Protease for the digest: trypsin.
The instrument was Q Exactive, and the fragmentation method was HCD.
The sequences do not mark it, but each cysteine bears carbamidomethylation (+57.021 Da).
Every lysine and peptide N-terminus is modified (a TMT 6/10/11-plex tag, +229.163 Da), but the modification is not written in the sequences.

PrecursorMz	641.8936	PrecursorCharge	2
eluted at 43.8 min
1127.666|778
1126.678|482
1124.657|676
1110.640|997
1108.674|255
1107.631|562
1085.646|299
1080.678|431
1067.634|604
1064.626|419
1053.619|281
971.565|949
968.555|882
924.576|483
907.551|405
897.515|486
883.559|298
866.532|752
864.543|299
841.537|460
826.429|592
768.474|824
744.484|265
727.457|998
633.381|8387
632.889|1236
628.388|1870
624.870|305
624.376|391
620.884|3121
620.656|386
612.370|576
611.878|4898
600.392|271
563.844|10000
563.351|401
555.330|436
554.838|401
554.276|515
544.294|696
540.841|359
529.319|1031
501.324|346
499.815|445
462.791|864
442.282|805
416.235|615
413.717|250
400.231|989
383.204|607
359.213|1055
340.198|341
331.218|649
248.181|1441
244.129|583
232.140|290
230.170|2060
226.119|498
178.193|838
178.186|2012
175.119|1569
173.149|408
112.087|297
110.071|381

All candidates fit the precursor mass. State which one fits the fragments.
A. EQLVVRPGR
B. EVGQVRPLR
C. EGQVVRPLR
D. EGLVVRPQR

D fits best. Count the b and y ions that match: 7 for A, 7 for B, 8 for C and 13 for D.

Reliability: 99%
Annotation:
112.087	imm(R-NH3)
175.119	y1
230.170	cleaved tag
331.218	a1
359.213	b1
383.204	y3-NH3
400.231	y3
416.235	b2
442.282	b6²⁺
462.791	y8²⁺
501.324	a3
529.319	b3
554.838	b8²⁺
600.392	a4
628.388	b4
632.889	precursor-H2O²⁺
633.381	precursor-NH3²⁺
727.457	b5
866.532	b6-NH3
883.559	b6
907.551	y8-NH3
924.576	y8
1080.678	a8
1108.674	b8